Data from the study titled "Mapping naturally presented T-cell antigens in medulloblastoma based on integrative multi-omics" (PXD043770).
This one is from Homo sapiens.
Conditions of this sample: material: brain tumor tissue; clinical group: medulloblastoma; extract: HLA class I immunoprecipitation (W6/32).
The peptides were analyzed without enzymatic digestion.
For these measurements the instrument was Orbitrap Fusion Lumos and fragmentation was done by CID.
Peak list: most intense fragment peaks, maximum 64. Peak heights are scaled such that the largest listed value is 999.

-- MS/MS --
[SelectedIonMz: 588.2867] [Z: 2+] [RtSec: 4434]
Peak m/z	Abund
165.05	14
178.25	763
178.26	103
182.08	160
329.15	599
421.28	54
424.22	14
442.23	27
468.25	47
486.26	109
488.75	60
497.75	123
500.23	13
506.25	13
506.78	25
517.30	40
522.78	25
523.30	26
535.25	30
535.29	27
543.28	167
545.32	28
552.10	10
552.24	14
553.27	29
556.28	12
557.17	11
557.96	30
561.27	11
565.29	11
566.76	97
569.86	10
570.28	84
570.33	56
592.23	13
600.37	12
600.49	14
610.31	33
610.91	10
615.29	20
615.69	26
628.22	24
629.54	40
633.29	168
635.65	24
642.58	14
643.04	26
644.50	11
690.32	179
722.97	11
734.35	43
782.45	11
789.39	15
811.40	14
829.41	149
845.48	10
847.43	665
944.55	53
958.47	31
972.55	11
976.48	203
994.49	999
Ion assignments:
* 182.08 = y1
* 329.15 = y2
* 442.23 = y3
* 543.28 = y4
* 690.32 = y5
* 789.39 = y6
* 486.26 = b5
* 633.29 = b6
* 734.35 = b7
* 847.43 = b8
* 994.49 = b9
* 468.25 = b5-H2O
* 615.29 = b6-H2O
* 829.41 = b8-H2O
* 976.48 = b9-H2O
* 556.28 = prec-CH4SO++
Best candidate: EVGTVM[Oxidation]TLFY (99%)
PTMs: oxidation on M6; Mass error: +0.7 ppm; Explained intensity: 63%; Cleavages seen: 6 of 9; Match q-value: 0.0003; Protein: 1-phosphatidylinositol 4,5-bisphosphate phosphodiesterase gamma-1 (PLCG1, P19174); Residues: 30-39; Measured neutral mass: 1174.559 Da; Residues the ladder does not order: E1-T4